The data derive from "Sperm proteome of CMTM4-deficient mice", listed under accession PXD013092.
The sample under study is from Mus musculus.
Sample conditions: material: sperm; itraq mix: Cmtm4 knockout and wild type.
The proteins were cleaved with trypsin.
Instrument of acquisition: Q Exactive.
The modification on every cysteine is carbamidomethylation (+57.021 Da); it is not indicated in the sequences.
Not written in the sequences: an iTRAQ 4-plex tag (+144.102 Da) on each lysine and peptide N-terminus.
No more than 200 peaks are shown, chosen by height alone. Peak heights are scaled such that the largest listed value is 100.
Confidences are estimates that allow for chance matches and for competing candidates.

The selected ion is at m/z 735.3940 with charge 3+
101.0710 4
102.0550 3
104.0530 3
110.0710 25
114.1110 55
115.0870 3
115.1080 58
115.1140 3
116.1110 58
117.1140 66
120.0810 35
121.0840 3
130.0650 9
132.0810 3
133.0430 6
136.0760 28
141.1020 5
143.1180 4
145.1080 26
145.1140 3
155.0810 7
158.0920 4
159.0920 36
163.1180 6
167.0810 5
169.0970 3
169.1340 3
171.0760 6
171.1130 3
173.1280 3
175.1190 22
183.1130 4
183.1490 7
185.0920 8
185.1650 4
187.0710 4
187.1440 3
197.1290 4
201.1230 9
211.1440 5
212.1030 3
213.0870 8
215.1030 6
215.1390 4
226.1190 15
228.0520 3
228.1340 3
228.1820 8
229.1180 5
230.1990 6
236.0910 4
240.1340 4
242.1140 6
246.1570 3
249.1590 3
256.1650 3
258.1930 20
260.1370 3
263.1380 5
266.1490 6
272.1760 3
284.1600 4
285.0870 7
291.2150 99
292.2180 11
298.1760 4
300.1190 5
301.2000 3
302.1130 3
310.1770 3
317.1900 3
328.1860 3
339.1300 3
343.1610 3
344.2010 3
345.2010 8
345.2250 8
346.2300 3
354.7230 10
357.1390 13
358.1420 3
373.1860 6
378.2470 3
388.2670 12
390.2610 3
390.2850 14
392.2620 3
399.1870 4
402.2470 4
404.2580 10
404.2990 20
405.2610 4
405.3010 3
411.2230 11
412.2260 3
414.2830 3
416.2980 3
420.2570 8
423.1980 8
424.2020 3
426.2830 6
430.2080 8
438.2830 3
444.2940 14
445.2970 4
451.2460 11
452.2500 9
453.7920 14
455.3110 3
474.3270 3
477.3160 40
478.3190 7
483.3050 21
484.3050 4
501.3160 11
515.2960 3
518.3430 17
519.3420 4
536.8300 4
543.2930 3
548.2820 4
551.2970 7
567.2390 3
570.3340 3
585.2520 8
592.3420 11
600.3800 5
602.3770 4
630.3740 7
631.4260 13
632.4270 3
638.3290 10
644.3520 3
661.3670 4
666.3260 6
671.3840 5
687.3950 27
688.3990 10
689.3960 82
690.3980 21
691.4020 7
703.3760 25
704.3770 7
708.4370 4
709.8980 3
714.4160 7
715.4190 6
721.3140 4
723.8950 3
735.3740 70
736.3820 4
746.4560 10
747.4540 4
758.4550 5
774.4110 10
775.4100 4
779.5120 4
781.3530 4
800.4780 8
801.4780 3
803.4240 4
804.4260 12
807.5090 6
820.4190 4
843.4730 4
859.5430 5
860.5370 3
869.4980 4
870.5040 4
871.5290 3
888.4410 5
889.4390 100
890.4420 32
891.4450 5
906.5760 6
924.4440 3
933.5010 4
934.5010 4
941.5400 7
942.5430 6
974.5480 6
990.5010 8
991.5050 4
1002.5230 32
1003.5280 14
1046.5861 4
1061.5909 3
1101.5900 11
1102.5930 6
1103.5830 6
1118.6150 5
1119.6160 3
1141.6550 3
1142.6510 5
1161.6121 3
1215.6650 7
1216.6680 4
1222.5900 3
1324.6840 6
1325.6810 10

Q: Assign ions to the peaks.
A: 291.2150 -> y1, 390.2850 -> y2, 477.3160 -> y3, 592.3420 -> y4, 689.3960 -> y5, 345.2010 -> y5++, 804.4260 -> y6, 990.5010 -> y7, 1103.5830 -> y8, 258.1930 -> b1, 345.2250 -> b2, 444.2940 -> b3, 501.3160 -> b4, 703.3760 -> b6, 774.4110 -> b7, 889.4390 -> b8, 1002.5230 -> b9, 1101.5900 -> b10, 671.3840 -> y5-H2O, 543.2930 -> y8-H2O++, 426.2830 -> b3-H2O, 483.3050 -> b4-H2O, 570.3340 -> b5-H2O, 230.1990 -> a1, 416.2980 -> a3, 1102.5930 -> precursor++, 185.0920 -> DP-CO internal, 187.0710 -> DA internal, 201.1230 -> DL-CO internal, 213.0870 -> DP internal, 229.1180 -> DL internal, 300.1190 -> PDS internal, 302.1130 -> WD internal, 328.1860 -> DLV internal, 399.1870 -> PDSV internal, 159.0920 -> imm(W), 145.1080 -> intact tag, 114.1110 -> tag reporter, 115.1080 -> tag reporter, 115.1140 -> tag reporter, 116.1110 -> tag reporter, 117.1140 -> tag reporter, 292.2180 -> y1 13C, 346.2300 -> b2 13C, 445.2970 -> b3 13C, 478.3190 -> y3 13C, 484.3050 -> b4-H2O 13C, 690.3980 -> y5 13C, 691.4020 -> y5 13C2, 704.3770 -> b6 13C, 775.4100 -> b7 13C, 890.4420 -> b8 13C, 891.4450 -> b8 13C2, 991.5050 -> y7 13C, 1003.5280 -> b9 13C

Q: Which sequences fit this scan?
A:
1. ISVGSDADLVIWDPDSVK (almost certain)

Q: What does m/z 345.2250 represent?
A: At m/z 345.2250 the ion is b2, which denotes the first 2 residues (IS), charge 1+.

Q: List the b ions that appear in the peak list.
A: b1, b2, b3, b4, b6, b7, b8, b9 and b10.

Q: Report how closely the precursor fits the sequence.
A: theoretical_mz=735.3945; error=-0.6 ppm.

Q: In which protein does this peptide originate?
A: Dihydropyrimidinase-related protein 2 (Dpysl2, O08553), residues 401 to 418.